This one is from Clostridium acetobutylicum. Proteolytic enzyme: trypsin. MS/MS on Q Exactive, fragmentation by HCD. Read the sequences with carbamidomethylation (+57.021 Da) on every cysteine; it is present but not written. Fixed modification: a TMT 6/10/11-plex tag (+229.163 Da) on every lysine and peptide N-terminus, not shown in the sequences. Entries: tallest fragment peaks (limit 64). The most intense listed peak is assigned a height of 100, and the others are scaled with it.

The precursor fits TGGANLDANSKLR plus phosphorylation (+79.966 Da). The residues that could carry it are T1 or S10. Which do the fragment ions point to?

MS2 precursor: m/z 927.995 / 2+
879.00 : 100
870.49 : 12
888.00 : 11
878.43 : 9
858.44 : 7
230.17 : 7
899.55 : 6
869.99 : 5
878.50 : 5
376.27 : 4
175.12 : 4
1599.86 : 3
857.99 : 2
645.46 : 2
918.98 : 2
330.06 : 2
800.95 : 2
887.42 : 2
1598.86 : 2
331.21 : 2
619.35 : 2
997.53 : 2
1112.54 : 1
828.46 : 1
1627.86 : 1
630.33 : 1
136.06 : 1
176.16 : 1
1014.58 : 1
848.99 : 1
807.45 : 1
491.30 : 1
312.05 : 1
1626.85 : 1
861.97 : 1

The ion evidence from b1 at 331.21, b7 at 858.44 and y6 at 997.53 matches a modified S10 and not a modification on T1. S10 is the site: TGGANLDANS[Phospho]KLR.

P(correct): 99%
Fragment assignments: parent-H3PO4²⁺ = 879.00, b7 = 858.44, whole tag = 230.17, y6-H3PO4 = 899.55, y1 = 175.12, y3 = 645.46, parent-H2O²⁺ = 918.98, b1 = 331.21, y6 = 997.53, b10-H3PO4 = 1112.54, b5 = 630.33, y7-H3PO4 = 1014.58